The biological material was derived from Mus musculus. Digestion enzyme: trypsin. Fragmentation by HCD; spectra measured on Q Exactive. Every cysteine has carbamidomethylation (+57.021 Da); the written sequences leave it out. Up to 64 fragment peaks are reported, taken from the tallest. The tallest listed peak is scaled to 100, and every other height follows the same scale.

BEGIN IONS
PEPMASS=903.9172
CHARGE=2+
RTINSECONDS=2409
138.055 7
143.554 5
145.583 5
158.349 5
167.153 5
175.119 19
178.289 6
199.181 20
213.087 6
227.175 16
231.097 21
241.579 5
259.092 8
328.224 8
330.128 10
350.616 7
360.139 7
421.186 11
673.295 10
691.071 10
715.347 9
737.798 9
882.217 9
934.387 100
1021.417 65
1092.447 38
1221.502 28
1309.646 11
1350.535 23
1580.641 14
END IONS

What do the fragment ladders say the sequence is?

Charge 2+ and m/z 903.9172 put the neutral mass of the precursor at 1805.820 Da.

y series (read from the C-terminus; start 19.018, water plus a proton):
y1 175.119: +156.101 = R
y3 421.186: +246.067 = a gap consistent with D + M
y(n) 934.387: +513.201 = an unassigned stretch
y(n) 1021.417: +87.030 = S
y(n) 1092.447: +71.030 = A
y(n) 1221.502: +129.055 = E
y(n) 1350.535: +129.033 = E
y(n) 1580.641: +230.106 = a gap consistent with E + T, or M + V
Difference between MH+ and the last y ion: 226.19 = a gap consistent with L/I + L/I

Start at 1.007 (a proton) and follow the b series from the N-terminus:
b2 227.175: +226.168 = a gap consistent with L/I + L/I
b3 328.224: +101.049 = T
b(n) 715.347: +387.123 = an unassigned stretch

b 328.224 plus y 1350.535 differs from the neutral mass plus two protons by 129.08 = E

Together the steps give {226.168}TEEEAS{513.201}{246.067}R, with each open stretch written as its mass.

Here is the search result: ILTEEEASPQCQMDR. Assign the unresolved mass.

IL accounts for the 226.168 gap (calc. 226.168).
PQC(cam)Q accounts for the 513.201 gap (calc. 513.201).
MD accounts for the 246.067 gap (calc. 246.067).
Its calculated mass is 1805.792 Da, and the precursor gives 1805.820.

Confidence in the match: highly likely
Labelled peaks:
y1+	175.12
a2+	199.18
TE-H2O internal	213.09
b2+	227.18
TE internal	231.10
EE internal	259.09
b3+	328.22
EEA internal	330.13
TEE internal	360.14
y3+	421.19
b6+	715.35
y7+	934.39
y8+	1021.42
y9+	1092.45
y10+	1221.50
y11+	1350.54
y13+	1580.64